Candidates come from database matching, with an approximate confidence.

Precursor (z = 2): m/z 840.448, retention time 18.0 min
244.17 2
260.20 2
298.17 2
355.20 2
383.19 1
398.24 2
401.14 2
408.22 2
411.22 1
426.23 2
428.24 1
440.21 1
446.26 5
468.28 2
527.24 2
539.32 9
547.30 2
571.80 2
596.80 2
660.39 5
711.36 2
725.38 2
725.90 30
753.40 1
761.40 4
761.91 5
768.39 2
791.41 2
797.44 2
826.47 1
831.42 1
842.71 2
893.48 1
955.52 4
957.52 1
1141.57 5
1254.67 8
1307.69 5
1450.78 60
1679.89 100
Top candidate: TGAPVLDAGTHLTDALK [0.99]
Modifications: none | Calculated monoisotopic mass: 1678.8890 Da | Explained intensity: 86% | Bonds covered: 10 of 16 | From protein: Chloride channel core (Amuc_0367, B2UN00) | Protein positions: 532-548 | Species: Akkermansia muciniphila | Order not shown by the fragments: T1-G2, P4-V5, D7-A8, G9-T10, D14-A15, L16-K17
Fragment assignments: 260.20 y2 | 398.24 a5 | 408.22 b5-H2O | 426.23 b5 | 446.26 y4 | 539.32 b6 | 547.30 y5 | 660.39 y6 | 725.38 b8 | 725.90 y14²⁺ | 761.40 y15²⁺ | 761.91 y15²⁺ iso1 | 797.44 y7 | 955.52 y9 | 1141.57 y11 | 1254.67 y12 | 1450.78 y14 | 1679.89 parent

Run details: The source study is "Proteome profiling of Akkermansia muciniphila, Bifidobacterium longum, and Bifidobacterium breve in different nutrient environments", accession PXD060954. Sample organism: Akkermansia muciniphila ATCC BAA-835. Protein cleavage by trypsin. The peptides were measured on timsTOF Pro.